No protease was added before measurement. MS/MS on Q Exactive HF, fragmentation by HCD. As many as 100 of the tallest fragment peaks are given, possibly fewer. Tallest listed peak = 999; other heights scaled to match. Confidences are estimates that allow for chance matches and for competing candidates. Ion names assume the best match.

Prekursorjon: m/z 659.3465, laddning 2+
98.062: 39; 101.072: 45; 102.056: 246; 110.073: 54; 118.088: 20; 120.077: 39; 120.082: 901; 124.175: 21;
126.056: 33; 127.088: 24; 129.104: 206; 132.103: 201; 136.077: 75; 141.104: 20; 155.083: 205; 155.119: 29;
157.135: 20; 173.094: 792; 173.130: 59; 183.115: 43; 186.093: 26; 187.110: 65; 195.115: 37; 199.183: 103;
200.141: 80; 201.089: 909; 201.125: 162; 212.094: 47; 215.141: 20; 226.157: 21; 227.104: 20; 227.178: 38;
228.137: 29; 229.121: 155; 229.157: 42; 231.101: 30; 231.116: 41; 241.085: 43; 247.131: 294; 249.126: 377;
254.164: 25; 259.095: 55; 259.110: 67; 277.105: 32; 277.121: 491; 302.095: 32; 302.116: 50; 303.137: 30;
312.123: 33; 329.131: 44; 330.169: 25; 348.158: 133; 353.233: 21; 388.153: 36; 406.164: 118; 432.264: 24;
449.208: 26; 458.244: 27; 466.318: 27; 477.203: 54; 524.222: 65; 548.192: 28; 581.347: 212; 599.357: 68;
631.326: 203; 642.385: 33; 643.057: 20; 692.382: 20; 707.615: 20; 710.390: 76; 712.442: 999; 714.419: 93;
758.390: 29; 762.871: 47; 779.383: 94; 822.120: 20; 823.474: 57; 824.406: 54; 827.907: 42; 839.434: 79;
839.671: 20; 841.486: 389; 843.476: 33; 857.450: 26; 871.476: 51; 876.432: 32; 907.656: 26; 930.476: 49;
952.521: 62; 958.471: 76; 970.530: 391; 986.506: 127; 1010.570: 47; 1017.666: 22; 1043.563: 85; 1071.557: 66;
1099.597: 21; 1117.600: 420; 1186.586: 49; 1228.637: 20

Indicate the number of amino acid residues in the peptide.
The peptide is 11 residues long.

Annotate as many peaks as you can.
- y1, 132.103
- y2, 247.131
- y6, 712.442
- y7, 841.486
- y8, 970.530
- y9, 1117.600
- b2, 201.089
- b3, 348.158
- b4, 477.203
- b8, 958.471
- b9, 1071.557
- b10, 1186.586
- y2-H2O, 229.121
- y7-H2O, 823.474
- y8-H2O, 952.521
- y9-H2O, 1099.597
- y10-H2O, 1228.637
- a2, 173.094
- a4, 449.208
- a8, 930.476
- a9, 1043.563
- internal EP, 227.104
- internal EE-CO, 231.101
- internal EE-H2O, 241.085
- internal EF-CO, 249.126
- internal PR, 254.164
- internal EE, 259.095
- internal EF-H2O, 259.110
- internal EF, 277.121
- internal PRV, 353.233
- internal EFE-H2O, 388.153
- internal EFE, 406.164
- internal PRVI, 466.318
- internal PRVID, 581.347
- immonium E, 102.056
- immonium F, 120.082

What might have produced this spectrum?
AEFEEPRVIDL
Match confidence: 0.99
Alternative assignments: -

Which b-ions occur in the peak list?
b2, b3, b4, b8, b9 and b10.

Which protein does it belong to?
Alpha-2-macroglobulin receptor-associated protein (LRPAP1, P30533), residues 250 to 260.